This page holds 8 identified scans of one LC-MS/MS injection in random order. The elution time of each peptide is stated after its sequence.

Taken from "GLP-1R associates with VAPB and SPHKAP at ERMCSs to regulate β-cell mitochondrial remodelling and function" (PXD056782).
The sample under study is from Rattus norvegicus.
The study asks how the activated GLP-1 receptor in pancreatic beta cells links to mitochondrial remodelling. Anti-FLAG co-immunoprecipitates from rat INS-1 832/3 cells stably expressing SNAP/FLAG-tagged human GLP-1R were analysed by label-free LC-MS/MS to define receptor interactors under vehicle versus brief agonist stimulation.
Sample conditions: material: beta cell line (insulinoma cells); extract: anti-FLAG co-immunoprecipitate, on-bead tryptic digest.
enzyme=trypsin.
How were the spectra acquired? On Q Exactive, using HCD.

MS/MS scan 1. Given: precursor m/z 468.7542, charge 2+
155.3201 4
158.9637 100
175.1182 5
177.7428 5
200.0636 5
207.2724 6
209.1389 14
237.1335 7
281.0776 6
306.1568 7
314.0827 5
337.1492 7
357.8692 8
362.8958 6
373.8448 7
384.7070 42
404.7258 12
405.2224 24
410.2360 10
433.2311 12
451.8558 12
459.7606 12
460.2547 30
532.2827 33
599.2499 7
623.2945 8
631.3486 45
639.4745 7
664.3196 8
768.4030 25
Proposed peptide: APHVQASAR (very high)
Interpreted peaks:
175.12 y1
209.14 int. HV-CO
237.13 int. HV
306.16 b3
384.71 y7²⁺
405.22 b4
433.23 y8²⁺
532.28 y5
631.35 y6
768.40 y7
tR = 30.1 min

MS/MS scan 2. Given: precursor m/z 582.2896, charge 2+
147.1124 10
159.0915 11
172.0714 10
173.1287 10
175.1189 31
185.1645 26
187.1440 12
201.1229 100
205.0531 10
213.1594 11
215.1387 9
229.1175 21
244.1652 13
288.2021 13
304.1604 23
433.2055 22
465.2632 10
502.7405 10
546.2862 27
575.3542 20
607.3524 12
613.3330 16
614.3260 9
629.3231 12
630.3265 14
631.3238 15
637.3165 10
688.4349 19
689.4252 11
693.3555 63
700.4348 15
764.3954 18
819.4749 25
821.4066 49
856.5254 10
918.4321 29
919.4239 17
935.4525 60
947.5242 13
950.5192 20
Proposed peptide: DLNGAFLEER (very high)
Interpreted peaks:
172.07 int. NG
175.12 y1
201.12 a2
229.12 b2
304.16 y2
433.21 y3
546.29 y4
693.36 y5
764.40 y6
821.41 y7
918.43 y8-NH3
935.45 y8
tR = 78.5 min

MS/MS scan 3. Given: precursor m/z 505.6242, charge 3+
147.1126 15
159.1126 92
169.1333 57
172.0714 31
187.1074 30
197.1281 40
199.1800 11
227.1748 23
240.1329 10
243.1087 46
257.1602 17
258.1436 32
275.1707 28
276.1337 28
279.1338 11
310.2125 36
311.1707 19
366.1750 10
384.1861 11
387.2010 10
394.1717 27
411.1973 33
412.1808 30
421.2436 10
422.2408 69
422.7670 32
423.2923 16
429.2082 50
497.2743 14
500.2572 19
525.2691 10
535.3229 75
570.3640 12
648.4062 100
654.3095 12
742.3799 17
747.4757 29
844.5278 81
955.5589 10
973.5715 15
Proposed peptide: SVGNAIEPVILFQK (very high)
Interpreted peaks:
147.11 y1
159.11 a2
169.13 int. PV-CO
172.07 int. GN
187.11 b2
197.13 int. PV
199.18 int. IL-CO
227.17 int. IL
243.11 int. GNA
257.16 y2-H2O
258.14 y2-NH3
275.17 y2
276.13 int. FQ
310.21 int. PVI
411.20 b5-H2O
412.18 b5-NH3
422.24 y3
422.77 y7²⁺
429.21 b5
525.27 b6-NH3
535.32 y4
570.36 int. PVILF
648.41 y5
654.31 b7-NH3
747.48 y6
844.53 y7
955.56 y8-H2O
973.57 y8
tR = 91.2 min

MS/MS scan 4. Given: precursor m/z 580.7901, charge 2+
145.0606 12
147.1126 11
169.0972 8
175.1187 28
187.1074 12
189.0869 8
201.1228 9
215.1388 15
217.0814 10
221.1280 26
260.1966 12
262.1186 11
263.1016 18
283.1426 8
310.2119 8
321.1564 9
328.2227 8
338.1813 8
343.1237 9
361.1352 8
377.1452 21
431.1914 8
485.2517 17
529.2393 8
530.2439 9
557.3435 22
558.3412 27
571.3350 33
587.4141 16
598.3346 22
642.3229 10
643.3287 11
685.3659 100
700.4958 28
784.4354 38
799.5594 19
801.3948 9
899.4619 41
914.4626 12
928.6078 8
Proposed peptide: GGFDVSLFYR (very high)
Interpreted peaks:
169.10 int. VS-H2O
175.12 y1
187.11 int. VS
201.12 int. SL
262.12 b3
263.10 int. FD
321.16 y2-NH3
338.18 y2
377.15 b4
485.25 y3
598.33 y4
685.37 y5
784.44 y6
899.46 y7
tR = 94.3 min

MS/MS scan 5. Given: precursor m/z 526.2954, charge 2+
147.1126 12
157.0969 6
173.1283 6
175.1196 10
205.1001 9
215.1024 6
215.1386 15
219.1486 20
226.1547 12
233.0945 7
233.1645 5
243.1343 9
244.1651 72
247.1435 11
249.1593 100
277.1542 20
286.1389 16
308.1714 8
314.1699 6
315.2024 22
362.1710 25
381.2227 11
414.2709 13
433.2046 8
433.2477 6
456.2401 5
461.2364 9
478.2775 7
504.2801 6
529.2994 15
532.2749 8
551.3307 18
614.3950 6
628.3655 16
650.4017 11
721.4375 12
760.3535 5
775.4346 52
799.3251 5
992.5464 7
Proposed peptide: YIFVDVAPK (very high)
Interpreted peaks:
147.11 y1
215.10 int. VD
219.15 int. FV-CO
226.15 y2-H2O
244.17 y2
247.14 int. FV
249.16 a2
277.15 b2
286.14 int. DVA
314.17 int. VDV
315.20 y3
362.17 int. FVD
414.27 y4
461.24 int. FVDV
529.30 y5
628.37 y6
775.43 y7
tR = 77.2 min

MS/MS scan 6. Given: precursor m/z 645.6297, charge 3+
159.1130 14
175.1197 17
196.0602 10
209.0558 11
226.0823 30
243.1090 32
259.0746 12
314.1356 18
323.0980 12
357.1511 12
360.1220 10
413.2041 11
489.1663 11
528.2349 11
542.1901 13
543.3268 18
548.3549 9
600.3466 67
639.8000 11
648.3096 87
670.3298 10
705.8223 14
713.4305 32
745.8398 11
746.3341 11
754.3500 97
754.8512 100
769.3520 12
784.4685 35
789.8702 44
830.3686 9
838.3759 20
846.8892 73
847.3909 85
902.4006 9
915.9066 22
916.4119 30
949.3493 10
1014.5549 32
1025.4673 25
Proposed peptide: NQNAPDNRPEENFFSR (very high)
Interpreted peaks:
175.12 y1
226.08 b2-NH3
243.11 b2
357.15 b3
639.80 y10-NH3²⁺
648.31 y10²⁺
670.33 y5
705.82 y11²⁺
745.84 y12-NH3²⁺
754.35 y12²⁺
754.85 y12²⁺ isotope
789.87 y13²⁺
838.38 y14-NH3²⁺
846.89 y14²⁺
847.39 y14²⁺ isotope
902.40 y15-NH3²⁺
1025.47 y8
tR = 57.0 min

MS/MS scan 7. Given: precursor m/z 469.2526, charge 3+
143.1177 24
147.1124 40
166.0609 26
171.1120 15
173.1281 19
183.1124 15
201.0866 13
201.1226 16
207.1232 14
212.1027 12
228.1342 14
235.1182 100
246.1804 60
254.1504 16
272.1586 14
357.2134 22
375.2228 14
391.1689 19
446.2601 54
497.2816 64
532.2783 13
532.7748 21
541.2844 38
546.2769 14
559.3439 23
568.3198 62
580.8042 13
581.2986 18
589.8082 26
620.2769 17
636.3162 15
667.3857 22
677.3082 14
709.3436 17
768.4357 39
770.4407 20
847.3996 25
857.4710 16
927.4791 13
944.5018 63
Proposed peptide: GAVPHSSPNLAEVK (very high)
Interpreted peaks:
143.12 int. AV-CO
147.11 y1
171.11 int. AV
201.09 int. AE
207.12 int. PH-CO
212.10 int. PN
228.13 b3
235.12 int. PH
246.18 y2
357.21 y3-H2O
375.22 y3
446.26 y4
532.28 y10-H2O²⁺
532.77 y10-NH3²⁺
541.28 y10²⁺
559.34 y5
580.80 y11-H2O²⁺
581.30 y11-NH3²⁺
589.81 y11²⁺
620.28 int. PHSSPN
770.44 y7
847.40 b9
857.47 y8
927.48 y9-NH3
944.50 y9
tR = 46.8 min

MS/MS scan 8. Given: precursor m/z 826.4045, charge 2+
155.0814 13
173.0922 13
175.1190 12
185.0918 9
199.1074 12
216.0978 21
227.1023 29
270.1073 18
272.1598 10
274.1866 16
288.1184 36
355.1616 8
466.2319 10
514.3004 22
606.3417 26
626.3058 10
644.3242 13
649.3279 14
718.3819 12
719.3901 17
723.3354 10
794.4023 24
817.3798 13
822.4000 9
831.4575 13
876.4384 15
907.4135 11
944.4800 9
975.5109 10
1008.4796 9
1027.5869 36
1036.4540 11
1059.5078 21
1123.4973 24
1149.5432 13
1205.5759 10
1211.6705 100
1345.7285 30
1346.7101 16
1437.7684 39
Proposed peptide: ATDLKDWVQETM(+15.99)AK (very high)
Interpreted peaks:
155.08 b2-H2O
173.09 b2
270.11 b3-H2O
288.12 b3
466.23 y4
626.31 y10²⁺
644.32 b6
723.34 y6
794.40 precursor-CH4SO²⁺
822.40 y7
944.48 y8-CH4SO
1008.48 y8
1059.51 y9-CH4SO
1123.50 y9
tR = 69.8 min